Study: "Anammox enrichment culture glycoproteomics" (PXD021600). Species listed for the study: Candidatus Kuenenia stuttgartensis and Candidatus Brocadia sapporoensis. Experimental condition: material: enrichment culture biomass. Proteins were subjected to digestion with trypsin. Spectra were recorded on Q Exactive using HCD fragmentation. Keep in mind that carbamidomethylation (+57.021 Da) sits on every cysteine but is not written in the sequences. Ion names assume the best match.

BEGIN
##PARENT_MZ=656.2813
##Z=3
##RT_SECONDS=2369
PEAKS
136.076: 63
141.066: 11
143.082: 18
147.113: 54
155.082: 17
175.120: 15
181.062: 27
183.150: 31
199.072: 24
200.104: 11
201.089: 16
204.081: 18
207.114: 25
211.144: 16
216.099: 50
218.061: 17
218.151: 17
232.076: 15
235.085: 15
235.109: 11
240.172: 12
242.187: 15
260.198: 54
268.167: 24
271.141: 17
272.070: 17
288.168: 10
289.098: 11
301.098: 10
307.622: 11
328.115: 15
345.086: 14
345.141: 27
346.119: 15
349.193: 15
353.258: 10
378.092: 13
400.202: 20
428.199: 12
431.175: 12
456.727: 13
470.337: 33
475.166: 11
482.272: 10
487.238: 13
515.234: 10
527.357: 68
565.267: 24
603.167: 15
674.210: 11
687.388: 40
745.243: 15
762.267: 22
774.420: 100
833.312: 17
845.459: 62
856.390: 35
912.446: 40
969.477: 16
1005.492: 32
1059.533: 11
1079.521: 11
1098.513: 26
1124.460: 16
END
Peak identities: b2 (143.08); y1 (147.11); y2-H2O (242.19); y2 (260.20); internal GPI (268.17); b3 (271.14); internal QCG (346.12); internal CGC (378.09); internal CGPI (428.20); b4 (431.18); y4 (470.34); y5 (527.36); y6 (687.39); b8-NH3 (745.24); b8 (762.27); y7 (774.42); b9 (833.31); y8 (845.46); y9 (1005.49)
Leading candidate: AAQCGCGGAECASCGPILK - confident, 99%
Modifications: only the fixed ones
Elemental formula: C76H127N25O28S4
Calculated monoisotopic mass: 1965.8165 Da
Share of listed intensity explained: 43%
Backbone bonds with an ion: 13 of 18
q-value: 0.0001
Neutral mass: 1965.822 Da